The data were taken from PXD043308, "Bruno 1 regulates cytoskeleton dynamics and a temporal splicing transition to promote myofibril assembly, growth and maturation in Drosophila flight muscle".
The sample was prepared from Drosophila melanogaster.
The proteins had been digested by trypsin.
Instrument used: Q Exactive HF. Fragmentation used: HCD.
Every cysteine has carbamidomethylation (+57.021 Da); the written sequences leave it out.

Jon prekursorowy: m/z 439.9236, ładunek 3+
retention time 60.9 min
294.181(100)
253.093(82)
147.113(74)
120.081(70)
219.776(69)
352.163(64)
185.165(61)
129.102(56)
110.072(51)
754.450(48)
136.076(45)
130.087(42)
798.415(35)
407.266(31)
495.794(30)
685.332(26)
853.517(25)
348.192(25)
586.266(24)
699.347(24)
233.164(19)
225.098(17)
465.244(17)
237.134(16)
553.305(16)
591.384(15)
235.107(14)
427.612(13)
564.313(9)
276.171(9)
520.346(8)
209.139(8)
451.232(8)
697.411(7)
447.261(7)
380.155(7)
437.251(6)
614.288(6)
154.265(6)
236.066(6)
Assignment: LVDHVYAIIFK - high, 99%
Mods: none
Elemental formula: C65H100N14O15
Precursor error: -0.2 ppm
Cleavages seen: 9 of 10
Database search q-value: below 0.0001
Observed mass: 1316.749 Da
Peak identities:
imm. H: 110.072
imm. F: 120.081
y1-H2O: 129.102
y1-NH3: 130.087
imm. Y: 136.076
y1: 147.113
a2: 185.165
internal HV-CO: 209.139
internal DH-CO: 225.098
internal YA: 235.107
internal HV: 237.134
internal DH: 253.093
y2-H2O: 276.171
y2: 294.181
internal YAI: 348.192
internal VDH: 352.163
y3: 407.266
a4: 437.251
internal VYAI: 447.261
internal VDHV: 451.232
b4: 465.244
y8(2+): 495.794
y4: 520.346
y9(2+): 553.305
b5: 564.313
y5: 591.384
y6: 754.450
b7: 798.415
y7: 853.517